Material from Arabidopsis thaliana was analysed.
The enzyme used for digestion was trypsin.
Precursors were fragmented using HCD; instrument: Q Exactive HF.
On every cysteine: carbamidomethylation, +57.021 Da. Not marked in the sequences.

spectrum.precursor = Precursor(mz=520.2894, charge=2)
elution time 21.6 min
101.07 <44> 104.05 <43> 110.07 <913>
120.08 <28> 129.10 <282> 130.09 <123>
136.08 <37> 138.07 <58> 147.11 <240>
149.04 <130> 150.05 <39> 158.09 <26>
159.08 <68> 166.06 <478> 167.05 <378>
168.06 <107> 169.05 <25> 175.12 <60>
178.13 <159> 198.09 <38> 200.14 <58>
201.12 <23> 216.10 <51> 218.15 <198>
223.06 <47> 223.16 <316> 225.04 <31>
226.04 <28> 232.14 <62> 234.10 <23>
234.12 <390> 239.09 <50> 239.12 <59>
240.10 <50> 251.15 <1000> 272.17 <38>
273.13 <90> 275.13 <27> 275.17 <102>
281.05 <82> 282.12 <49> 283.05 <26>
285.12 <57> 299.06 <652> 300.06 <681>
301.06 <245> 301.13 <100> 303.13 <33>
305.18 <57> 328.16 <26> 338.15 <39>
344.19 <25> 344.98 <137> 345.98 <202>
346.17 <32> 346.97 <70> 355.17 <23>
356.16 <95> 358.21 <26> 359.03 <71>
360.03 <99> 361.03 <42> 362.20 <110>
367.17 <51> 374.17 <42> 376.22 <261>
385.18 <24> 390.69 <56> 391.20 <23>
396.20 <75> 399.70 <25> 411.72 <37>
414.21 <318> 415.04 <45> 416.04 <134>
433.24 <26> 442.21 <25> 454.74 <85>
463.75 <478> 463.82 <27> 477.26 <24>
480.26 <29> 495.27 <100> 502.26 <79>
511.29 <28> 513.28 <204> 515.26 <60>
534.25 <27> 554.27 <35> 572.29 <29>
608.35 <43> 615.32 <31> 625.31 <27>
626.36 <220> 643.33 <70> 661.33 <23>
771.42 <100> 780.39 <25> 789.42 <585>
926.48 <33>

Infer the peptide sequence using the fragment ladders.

The neutral mass of the precursor (m/z 520.2894, 2+) is 1038.564 Da.

y ions, from the C-terminus, starting at water plus a proton (19.018):
y1 147.11: +128.09 = K
y2 218.15: +71.04 = A
y3 275.17: +57.02 = G
y4 376.22: +101.05 = T
y5 513.28: +137.06 = H
y6 626.36: +113.08 = L/I
y7 789.42: +163.06 = Y
y8 926.48: +137.06 = H
From the last y ion up to MH+: 113.09 = L/I

b series, read from the N-terminus, starting from a proton (1.007):
b2 251.15: +250.14 = possibly H + L/I (order not shown)
b3 414.21: +163.06 = Y

matched_peptide = LHYLHTGAK; calculated_mass = 1038.561 Da. Note that the steps do not separate L from I.

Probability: 0.99
Identified fragments:
147.11  y1
218.15  y2
275.17  y3
376.22  y4
513.28  y5
626.36  y6
789.42  y7
926.48  y8
463.75  y8(2+)
251.15  b2
414.21  b3
411.72  b7(2+)
129.10  y1-18
130.09  y1-17
200.14  y2-18
201.12  y2-17
358.21  y4-18
495.27  y5-18
608.35  y6-18
771.42  y7-18
454.74  y8-18(2+)
396.20  b3-18
223.16  a2
511.29  parent-18(2+)
159.08  internal TG
273.13  internal HY-28
301.13  internal HY
367.17  internal HTGA
515.26  internal YLHT
110.07  imm. H
136.08  imm. Y